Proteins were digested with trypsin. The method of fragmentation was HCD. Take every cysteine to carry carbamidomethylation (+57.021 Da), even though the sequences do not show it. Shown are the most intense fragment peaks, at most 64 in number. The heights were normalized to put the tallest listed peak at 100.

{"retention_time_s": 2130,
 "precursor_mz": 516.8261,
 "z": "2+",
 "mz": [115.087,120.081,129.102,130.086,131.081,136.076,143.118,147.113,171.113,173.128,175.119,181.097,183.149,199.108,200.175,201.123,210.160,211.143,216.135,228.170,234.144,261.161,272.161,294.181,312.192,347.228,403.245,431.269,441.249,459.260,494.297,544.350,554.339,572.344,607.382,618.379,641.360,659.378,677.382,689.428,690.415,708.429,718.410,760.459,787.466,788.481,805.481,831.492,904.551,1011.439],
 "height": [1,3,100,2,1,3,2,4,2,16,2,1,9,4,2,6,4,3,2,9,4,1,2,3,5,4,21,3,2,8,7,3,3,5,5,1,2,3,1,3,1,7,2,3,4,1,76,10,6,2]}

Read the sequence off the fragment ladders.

The precursor ion at m/z 516.8261 carries charge 2+, so its neutral mass is 1031.638 Da.

y series, C-terminal end first, starting from the mass of water plus a proton (19.018):
y1 147.113: +128.095 = K
y2 234.144: +87.031 = S
y3 347.228: +113.084 = L/I
y4 494.297: +147.069 = F
y5 607.382: +113.085 = L/I
y6 708.429: +101.047 = T
y7 805.481: +97.052 = P
y8 904.551: +99.070 = V
The gap from the last y ion to the whole peptide (MH+) is 128.09, which corresponds to K

The peptide comes out as KVPTIFLSK, calculated mass 1031.638 Da. The mass differences alone cannot distinguish L from I.

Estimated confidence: confident
Peak annotations: 120.081 immonium F, 129.102 y1-H2O, 130.086 y1-NH3, 147.113 y1, 171.113 int. PT-CO, 173.128 int. LS-CO, 181.097 int. PT-H2O, 199.108 int. PT, 200.175 a2, 201.123 int. LS, 210.160 b2-H2O, 211.143 b2-NH3, 216.135 y2-H2O, 228.170 b2, 234.144 y2, 261.161 int. IF, 294.181 int. PTI-H2O, 312.192 int. PTI, 347.228 y3, 403.245 y7++, 459.260 int. PTIF, 494.297 y4, 572.344 int. PTIFL, 607.382 y5, 659.378 int. PTIFLS, 690.415 y6-H2O, 708.429 y6, 787.466 y7-H2O, 805.481 y7, 904.551 y8